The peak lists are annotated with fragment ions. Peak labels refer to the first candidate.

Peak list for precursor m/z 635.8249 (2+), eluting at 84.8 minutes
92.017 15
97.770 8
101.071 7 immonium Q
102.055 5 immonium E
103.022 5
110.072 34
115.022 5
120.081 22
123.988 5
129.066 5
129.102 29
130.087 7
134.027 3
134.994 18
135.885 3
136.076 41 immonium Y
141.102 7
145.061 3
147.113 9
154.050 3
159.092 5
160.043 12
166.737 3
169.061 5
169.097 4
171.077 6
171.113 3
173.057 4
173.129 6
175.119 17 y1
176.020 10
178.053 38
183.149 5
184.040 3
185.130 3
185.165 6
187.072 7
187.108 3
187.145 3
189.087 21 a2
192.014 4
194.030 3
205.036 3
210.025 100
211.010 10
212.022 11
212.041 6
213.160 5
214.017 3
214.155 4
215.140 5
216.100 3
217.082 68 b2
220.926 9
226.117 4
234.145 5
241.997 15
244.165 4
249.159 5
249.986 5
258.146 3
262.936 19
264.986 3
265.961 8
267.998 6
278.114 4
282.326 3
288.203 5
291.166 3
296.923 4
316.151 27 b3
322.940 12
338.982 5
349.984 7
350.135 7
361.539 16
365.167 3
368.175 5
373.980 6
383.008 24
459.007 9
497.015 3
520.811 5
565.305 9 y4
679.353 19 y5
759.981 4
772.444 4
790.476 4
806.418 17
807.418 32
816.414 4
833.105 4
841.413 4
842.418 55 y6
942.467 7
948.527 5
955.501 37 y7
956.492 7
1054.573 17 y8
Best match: SEVIYNYVQR [0.99]
PTMs: none
Elemental formula: C57H87N15O18
Precursor error: -0.1 ppm
Intensity explained: 30%
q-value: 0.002
From protein: BTB/POZ domain-containing protein KCTD20 (Kctd20, Q8CDD8)
Protein positions: 339-348
Organism: Mus musculus
Order not fixed by the main ion series: S1-E2, Y7-Q9

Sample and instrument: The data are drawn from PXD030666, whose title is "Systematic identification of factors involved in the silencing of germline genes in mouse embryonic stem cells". Sample organism: Mus musculus. The study seeks factors that silence germline genes in mouse embryonic stem cells, using a genome-wide CRISPR knockout screen with a Dazl-GFP reporter. For proteomics, endogenous USP7 was immunoprecipitated from wild-type and Usp7-knockout embryonic stem cells in three independent experiments. The knockout cells serve as the negative control for identifying USP7 interactors. Cleavage enzyme: trypsin. The spectra were recorded on Q Exactive Plus.